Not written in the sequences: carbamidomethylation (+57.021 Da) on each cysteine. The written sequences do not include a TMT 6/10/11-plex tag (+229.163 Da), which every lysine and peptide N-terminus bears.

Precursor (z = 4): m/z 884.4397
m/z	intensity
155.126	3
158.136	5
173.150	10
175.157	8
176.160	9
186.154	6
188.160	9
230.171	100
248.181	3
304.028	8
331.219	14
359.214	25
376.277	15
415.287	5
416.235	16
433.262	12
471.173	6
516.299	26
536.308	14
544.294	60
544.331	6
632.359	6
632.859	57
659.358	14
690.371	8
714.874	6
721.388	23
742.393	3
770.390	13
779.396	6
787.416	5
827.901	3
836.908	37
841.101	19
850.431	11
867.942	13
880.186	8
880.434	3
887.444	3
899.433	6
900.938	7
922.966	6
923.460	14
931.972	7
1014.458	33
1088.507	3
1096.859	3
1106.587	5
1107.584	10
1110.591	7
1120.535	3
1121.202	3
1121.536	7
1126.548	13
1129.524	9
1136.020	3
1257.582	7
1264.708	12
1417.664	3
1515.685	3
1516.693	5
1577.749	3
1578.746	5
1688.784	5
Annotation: 230.171: tag ion, 331.219: a1, 359.214: b1, 376.277: y1, 415.287: int(GK), 416.235: b2, 471.173: int(PEED), 516.299: a3, 536.308: y2, 544.294: b3, 544.331: int(GKE), 632.859: y7++, 659.358: int(EDGK), 690.371: y8++, 714.874: b9++, 721.388: y4, 742.393: a5, 770.390: b5, 779.396: b10++, 827.901: b11-H2O++, 836.908: b11++, 841.101: y16+++, 850.431: y5, 867.942: y11++, 880.186: prec-NH3++++, 880.434: prec-NH3++++ iso1, 899.433: b6, 900.938: b12++, 922.966: y12-H2O++, 923.460: y12-NH3++, 931.972: y12++, 1014.458: b7, 1136.020: b16++, 1264.708: y7
Peptide call: EGQPEEDGKEDQPEEDGKEGQCK, probability 99%
Modified residues: only the fixed ones; Error: +1.6 ppm; Cleavages seen: 16 of 22; Protein match: High mobility group nucleosome-binding domain-containing protein 5 (Hmgn5, Q9JL35); Taxon: Mus musculus

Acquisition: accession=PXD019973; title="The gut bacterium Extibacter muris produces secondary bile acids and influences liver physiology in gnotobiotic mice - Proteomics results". Organism(s): Mus musculus. Sample conditions: material: liver. Digestion protease: trypsin. Measurements were performed with Q Exactive HF as the instrument.